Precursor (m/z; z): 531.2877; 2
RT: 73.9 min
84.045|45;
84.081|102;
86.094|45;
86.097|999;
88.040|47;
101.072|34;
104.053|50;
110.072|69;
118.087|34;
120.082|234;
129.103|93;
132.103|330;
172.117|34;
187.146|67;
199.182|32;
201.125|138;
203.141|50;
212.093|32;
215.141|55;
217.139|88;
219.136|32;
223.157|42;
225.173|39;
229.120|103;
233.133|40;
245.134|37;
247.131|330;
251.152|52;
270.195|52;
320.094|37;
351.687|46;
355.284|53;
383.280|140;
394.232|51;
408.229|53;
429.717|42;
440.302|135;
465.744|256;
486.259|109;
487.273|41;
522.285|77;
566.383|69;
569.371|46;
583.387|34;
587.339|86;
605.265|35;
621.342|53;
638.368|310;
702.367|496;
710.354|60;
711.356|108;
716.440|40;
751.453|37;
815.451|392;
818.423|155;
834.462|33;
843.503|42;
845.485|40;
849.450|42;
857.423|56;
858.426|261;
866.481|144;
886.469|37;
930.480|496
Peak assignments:
132.103  y1
247.131  y2
270.195  b2
383.280  b3
440.302  b4
587.339  b5
702.367  b6
351.687  b6++
815.451  b7
408.229  b7++
930.480  b8
465.744  b8++
229.120  y2-H2O
638.368  b6-CH4SO
751.453  b7-CH4SO
866.481  b8-CH4SO
355.284  a3
522.285  parent-H2O++
320.094  GM[+15.9949]D internal
86.097  imm L/I
88.040  imm D
104.053  imm M
Top hit: RLLGM[+15.9949]DLDL [99%]
Mods: oxidation on M5; Formula: C45H80N12O15S; Mass error: +2.0 ppm; Intensity explained: 63%; Bonds covered: 7 of 8; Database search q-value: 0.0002; Protein: E3 ubiquitin-protein ligase TRIM65 (TRIM65, Q6PJ69); Protein positions: 449-457; Order not shown by the fragments: R1-L2

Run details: Sample: Homo sapiens. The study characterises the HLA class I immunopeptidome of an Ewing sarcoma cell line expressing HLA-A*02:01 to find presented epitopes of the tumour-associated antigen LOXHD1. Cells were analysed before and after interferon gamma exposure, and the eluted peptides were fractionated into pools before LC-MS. Recorded for this sample: run type: fraction series; strain: SK-N-MC expressing HLA-A*02:01; material: cells; health: Ewing sarcoma; treatment: interferon gamma; dose: 100 IU/mL; time: 24 h; extract: HLA class I peptides (bb7.2 immunoprecipitation); fraction: 4. Protease: none. Instrument = Orbitrap Fusion; fragmentation = HCD.